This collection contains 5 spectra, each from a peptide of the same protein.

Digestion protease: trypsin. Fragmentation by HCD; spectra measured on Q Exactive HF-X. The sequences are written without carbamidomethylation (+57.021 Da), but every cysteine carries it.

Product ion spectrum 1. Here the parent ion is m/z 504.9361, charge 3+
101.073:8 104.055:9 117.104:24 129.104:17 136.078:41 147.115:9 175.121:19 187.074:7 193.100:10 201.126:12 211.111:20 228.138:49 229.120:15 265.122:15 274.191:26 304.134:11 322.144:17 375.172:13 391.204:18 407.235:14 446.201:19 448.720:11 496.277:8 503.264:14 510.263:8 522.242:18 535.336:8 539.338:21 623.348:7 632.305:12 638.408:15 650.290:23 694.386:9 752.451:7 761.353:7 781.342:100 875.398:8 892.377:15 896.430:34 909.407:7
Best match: ATRPLVNEENDVR
Assignment confidence: 99%
Fragment ions: 274.191 y2, 539.338 b5, 175.121 y1, 638.408 b6, 503.264 y4, 632.305 y5, 875.398 y7, 761.353 y6, 752.451 b7

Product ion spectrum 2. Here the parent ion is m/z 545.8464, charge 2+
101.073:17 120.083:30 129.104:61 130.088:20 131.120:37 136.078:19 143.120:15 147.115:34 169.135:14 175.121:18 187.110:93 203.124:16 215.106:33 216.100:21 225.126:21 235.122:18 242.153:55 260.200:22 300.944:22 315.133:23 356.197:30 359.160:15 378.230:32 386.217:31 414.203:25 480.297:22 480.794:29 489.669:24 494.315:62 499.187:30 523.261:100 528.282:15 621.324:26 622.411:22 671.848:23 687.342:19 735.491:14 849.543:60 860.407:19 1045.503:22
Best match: LQNIKPHLK
Assignment confidence: 99%
Fragment ions: 494.315 y4, 129.104 y1-H2O, 849.543 y7, 242.153 b2, 147.115 y1, 356.197 b3, 480.794 y8-NH3^2, 260.200 y2, 622.411 y5, 225.126 b2-NH3, 130.088 y1-NH3, 101.073 immonium Q, 735.491 y6

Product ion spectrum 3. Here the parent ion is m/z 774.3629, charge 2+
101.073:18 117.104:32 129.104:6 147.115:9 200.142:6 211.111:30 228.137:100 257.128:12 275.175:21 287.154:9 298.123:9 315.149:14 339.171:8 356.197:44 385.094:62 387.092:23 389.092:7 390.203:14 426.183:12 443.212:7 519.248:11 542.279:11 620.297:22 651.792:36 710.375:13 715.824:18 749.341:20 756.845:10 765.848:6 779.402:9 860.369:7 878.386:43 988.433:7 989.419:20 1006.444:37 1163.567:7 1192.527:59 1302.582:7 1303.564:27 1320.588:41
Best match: VQQWQEETEDGAK
Assignment confidence: 99%
Fragment ions: 228.137 b2, 1192.527 y10, 356.197 b3, 878.386 y8, 1320.588 y11, 1006.444 y9, 651.792 y11-H2O^2, 211.111 b2-NH3, 1303.564 y11-NH3, 620.297 y6, 275.175 y3, 989.419 y9-NH3, 749.341 y7, 715.824 y12-H2O^2, 101.073 immonium Q, 390.203 y4, 315.149 int QW, 257.128 int QQ, 519.248 y5, 542.279 b4, 147.115 y1, 287.154 int QW-CO, 339.171 b3-NH3, 1302.582 y11-H2O, 443.212 int QQW, 860.369 y8-H2O, 988.433 y9-H2O, 129.104 y1-H2O, 765.848 prec-NH3^2, 200.142 a2

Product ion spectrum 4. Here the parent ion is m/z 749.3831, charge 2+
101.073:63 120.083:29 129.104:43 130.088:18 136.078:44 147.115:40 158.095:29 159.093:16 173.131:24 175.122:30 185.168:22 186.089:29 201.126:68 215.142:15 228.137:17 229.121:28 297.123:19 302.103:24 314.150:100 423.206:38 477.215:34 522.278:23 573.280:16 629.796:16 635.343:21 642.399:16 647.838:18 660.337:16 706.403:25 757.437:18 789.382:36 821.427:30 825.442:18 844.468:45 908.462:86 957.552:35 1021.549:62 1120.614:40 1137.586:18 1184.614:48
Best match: NAQYLSDALVTM[+15.9949]R
Assignment confidence: 99%
Fragment ions: 314.150 b3, 908.462 y8, 201.126 int LS, 101.073 immonium Q, 1021.549 y9, 1184.614 y10, 844.468 y8-CH4SO, 136.078 immonium Y, 1120.614 y10-CH4SO, 423.206 y3, 957.552 y9-CH4SO, 477.215 b4, 821.427 y7, 175.122 y1, 158.095 a2, 186.089 b2, 706.403 y6, 173.131 int LS-CO, 522.278 y4, 297.123 b3-NH3, 647.838 y11-H2O^2, 642.399 y6-CH4SO, 573.280 b5-NH3

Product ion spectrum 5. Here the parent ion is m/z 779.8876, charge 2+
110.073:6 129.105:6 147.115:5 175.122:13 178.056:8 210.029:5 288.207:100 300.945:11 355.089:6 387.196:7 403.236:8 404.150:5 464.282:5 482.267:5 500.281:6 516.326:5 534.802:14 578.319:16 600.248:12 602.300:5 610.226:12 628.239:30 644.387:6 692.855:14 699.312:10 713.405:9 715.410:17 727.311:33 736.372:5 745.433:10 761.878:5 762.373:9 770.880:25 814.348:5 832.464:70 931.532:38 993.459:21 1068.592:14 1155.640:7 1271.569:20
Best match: SSNDSHVSTQLDLR
Assignment confidence: 99%
Fragment ions: 288.207 y2, 832.464 y7, 931.532 y8, 727.311 b7, 628.239 b6, 770.880 prec-H2O^2, 1271.569 b12, 578.319 y10^2, 1068.592 y9, 692.855 y12^2, 534.802 y9^2, 175.122 y1, 610.226 b6-H2O, 600.248 a6, 745.433 y6, 699.312 a7, 403.236 y3, 110.073 immonium H, 644.387 y5, 516.326 y4, 404.150 b4, 814.348 b8, 736.372 y13^2

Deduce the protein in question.
Endonuclease MutS2 (mutS2, A0AAW9JPK1, Carnobacterium maltaromaticum).

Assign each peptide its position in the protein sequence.
VQQWQEETEDGAK (43-55), LQNIKPHLK (68-76), NAQYLSDALVTMR (180-192), ATRPLVNEENDVR (290-302), SSNDSHVSTQLDLR (703-716).

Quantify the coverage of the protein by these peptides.
62 of 788 residues; coverage 8%.